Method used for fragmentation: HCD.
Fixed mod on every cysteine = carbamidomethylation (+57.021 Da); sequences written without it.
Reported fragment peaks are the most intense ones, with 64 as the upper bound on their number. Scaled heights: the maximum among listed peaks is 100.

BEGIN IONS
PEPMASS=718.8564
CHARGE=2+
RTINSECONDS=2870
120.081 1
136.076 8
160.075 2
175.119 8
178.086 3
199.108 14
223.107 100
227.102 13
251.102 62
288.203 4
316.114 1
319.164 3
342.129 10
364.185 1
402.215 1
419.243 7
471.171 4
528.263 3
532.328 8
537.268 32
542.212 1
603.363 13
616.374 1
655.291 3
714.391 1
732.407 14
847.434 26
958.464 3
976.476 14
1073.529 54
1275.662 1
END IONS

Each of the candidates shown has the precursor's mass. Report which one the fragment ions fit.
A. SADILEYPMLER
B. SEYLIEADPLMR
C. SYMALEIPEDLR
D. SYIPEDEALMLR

Which one? D, SYIPEDEALMLR.

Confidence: high
Ion assignments: 136.076 = Imm-Y | 175.119 = y1 | 199.108 = internal-PE-CO | 223.107 = a2 | 227.102 = internal-PE | 251.102 = b2 | 288.203 = y2 | 316.114 = internal-DEA | 342.129 = internal-PED | 364.185 = b3 | 402.215 = y3-NH3 | 419.243 = y3 | 471.171 = internal-PEDE | 528.263 = y9-H2O 2+ | 532.328 = y4 | 537.268 = y9 2+ | 542.212 = internal-PEDEA | 603.363 = y5 | 655.291 = internal-PEDEAL | 714.391 = y6-H2O | 732.407 = y6 | 847.434 = y7 | 958.464 = y8-H2O | 976.476 = y8 | 1073.529 = y9